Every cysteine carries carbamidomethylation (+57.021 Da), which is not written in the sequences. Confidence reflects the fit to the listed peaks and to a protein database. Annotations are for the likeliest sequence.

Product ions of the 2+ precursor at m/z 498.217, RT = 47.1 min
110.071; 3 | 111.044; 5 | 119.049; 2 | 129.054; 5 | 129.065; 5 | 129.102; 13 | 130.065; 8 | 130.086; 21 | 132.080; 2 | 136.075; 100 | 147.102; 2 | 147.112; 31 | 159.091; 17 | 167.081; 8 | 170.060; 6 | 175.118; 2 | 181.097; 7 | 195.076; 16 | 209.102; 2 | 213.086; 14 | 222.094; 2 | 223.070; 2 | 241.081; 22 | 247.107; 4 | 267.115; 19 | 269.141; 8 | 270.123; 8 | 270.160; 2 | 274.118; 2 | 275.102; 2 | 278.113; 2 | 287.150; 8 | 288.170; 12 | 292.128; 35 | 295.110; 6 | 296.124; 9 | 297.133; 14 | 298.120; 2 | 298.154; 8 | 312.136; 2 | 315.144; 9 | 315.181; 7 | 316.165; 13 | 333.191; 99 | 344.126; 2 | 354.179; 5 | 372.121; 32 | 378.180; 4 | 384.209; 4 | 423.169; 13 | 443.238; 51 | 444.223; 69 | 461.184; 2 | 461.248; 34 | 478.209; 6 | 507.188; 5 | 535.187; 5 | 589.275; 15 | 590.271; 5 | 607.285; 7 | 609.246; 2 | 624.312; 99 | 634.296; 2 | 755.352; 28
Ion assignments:
y_1 +K: 147.112
y_2 +W: 333.191
y_3 +Q: 461.248
y_4 +Y: 624.312
y_5 +M: 755.352
y_5++: 378.180
b_2 +(pyro)-QE: 241.081
b_3 +M: 372.121
b_4 +Y: 535.187
y_1-H2O: 129.102
y_1-NH3: 130.086
y_2-H2O: 315.181
y_2-NH3: 316.165
y_3-H2O: 443.238
y_3-NH3: 444.223
y_4-NH3: 607.285
b_2-H2O: 223.070
a_2: 213.086
a_3: 344.126
a_4: 507.188
internal MY-CO: 267.115
internal QW-CO: 287.150
internal YQ: 292.128
internal MY: 295.110
internal QW: 315.144
internal MYQ: 423.169
internal YQW: 478.209
internal MYQW: 609.246
Imm-Y: 136.075
Imm-W: 159.091
Candidate peptides:
  (pyro)-QEMYQWK (99%)
Chemical formula: C46H62N10O13S | Cleavages seen: 5 of 6 | Source protein: Polyunsaturated fatty acid lipoxygenase ALOX15B (ALOX15B, O15296) | Residues: 146-152 | Taxon: Homo sapiens | Measured neutral mass: 994.419 Da

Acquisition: Source organism: Homo sapiens. The proteins underwent trypsin digestion. Precursor fragmentation: HCD.